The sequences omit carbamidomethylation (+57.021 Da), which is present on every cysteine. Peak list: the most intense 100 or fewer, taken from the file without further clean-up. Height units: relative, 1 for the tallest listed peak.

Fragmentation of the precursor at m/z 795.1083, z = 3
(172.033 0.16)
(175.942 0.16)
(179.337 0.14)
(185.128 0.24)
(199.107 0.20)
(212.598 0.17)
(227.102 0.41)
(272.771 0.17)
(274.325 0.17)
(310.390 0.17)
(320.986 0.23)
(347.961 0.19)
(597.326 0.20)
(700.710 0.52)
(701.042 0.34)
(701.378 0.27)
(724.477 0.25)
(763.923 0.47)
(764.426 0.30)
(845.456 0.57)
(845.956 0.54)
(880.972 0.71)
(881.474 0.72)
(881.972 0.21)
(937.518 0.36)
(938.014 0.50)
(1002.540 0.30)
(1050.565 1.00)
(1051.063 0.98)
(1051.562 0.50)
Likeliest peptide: LAVPEIAYANPLVERPAAIGYR
P(correct): 0.90
Also possible: none
Mods: none
Calculated mass: 2382.3060 Da
Precursor error: -1.2 ppm
Backbone bonds with an ion: 6 of 21
Protein match: P49 protein (MSMEG_2377, A0QUY1)
Protein positions: 80-101
Observed mass: 2382.303 Da
Fragment assignments: 185.13 b2, 199.11 int(PE-28), 227.10 int(PE), 700.71 y19^3, 701.04 y19^3 13C, 701.38 y19^3 13C2, 763.92 y14^2, 764.43 y14^2 13C, 845.46 y15^2, 845.96 y15^2 13C, 880.97 y16^2, 881.47 y16^2 13C, 881.97 y16^2 13C2, 937.52 y17^2, 938.01 y17^2 13C, 1050.57 y19^2, 1051.06 y19^2 13C, 1051.56 y19^2 13C2

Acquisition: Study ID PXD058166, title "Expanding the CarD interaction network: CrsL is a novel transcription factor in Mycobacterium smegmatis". The sample was taken from Mycolicibacterium smegmatis. Recorded for this sample: material: cells; genotype: ApeB-FLAG; treatment: anhydrotetracycline induction; dose: 10 ng/mL anhydrotetracycline; time: exponential phase (6 h); medium: Middlebrook 7H9 with 0.2% glycerol and 0.05% Tween 80; extract: anti-FLAG immunoprecipitation eluate. Digested with trypsin. Mass spectrometer: Orbitrap Fusion Lumos. Fragmentation method: HCD.